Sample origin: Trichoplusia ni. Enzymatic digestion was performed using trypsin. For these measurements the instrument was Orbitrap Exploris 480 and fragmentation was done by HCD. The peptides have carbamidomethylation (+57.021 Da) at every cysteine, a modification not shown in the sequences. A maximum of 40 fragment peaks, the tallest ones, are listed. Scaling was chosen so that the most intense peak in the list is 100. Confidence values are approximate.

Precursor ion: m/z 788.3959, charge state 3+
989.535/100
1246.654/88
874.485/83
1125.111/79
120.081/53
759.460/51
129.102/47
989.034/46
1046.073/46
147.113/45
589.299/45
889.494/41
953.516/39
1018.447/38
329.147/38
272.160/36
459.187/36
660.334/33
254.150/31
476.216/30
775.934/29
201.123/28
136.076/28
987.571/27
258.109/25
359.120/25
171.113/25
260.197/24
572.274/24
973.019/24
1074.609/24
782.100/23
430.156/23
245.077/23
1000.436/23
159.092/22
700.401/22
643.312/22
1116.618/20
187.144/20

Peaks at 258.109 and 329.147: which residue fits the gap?
gap=71.038; residue=alanine (A); residue mass=71.037

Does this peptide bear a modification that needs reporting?
No modifications to list.

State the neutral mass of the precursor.
With 1.00728 as the proton mass, (m/z − 1.00728) × 3 = 2362.166 Da.

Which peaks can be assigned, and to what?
{"y12": 1246.654, "y8": 874.485, "immonium F": 120.081, "y7": 759.460, "y1-H2O": 129.102, "y1": 147.113, "b5": 589.299, "b9": 1018.447, "b3": 329.147, "b4-NH3": 459.187, "b6": 660.334, "b4": 476.216, "internal-SL": 201.123, "y9": 987.571, "b2": 258.109, "internal-NED": 359.120, "y2": 260.197, "b5-NH3": 572.274, "y10": 1074.609, "internal-ANED": 430.156, "internal-ED": 245.077, "b9-H2O": 1000.436, "b6-NH3": 643.312, "y3^2+": 187.144}

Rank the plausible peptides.
- QEAFLANEDVGDSLDSVEALLK (99%)

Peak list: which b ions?
b2, b3, b4, b5, b6 and b9.

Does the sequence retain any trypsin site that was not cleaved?
No site was missed.

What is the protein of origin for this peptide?
Spectrin alpha chain isoform X1 (LOC113494614, A0A7E5VKL6), residues 490 to 511.

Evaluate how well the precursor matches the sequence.
The deviation from the calculated m/z of 788.3919 is +5.0 ppm.